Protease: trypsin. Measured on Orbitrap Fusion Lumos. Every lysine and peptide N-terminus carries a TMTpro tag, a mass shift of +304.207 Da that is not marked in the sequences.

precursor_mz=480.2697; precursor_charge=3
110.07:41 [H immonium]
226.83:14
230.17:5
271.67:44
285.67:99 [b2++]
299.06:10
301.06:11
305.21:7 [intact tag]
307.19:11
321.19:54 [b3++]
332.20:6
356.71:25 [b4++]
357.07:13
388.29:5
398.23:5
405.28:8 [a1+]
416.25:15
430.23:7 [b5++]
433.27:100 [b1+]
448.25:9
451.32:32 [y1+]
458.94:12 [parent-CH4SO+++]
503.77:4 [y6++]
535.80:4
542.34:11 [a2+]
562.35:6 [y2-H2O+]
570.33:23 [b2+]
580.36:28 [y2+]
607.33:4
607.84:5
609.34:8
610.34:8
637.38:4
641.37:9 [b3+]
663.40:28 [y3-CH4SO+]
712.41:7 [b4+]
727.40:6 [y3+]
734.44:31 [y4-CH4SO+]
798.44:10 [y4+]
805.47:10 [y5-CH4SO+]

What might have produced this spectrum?
QHAAM[Oxidation]EK (0.99)

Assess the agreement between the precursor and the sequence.
We calculate m/z 480.2705, so the error is -1.6 ppm.

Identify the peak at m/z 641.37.
That peak, m/z 641.37, is b3+: the first 3 residues (QHA), charge 1+.

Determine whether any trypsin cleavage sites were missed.
No, none.

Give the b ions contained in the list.
b1, b2, b3, b4 and b5.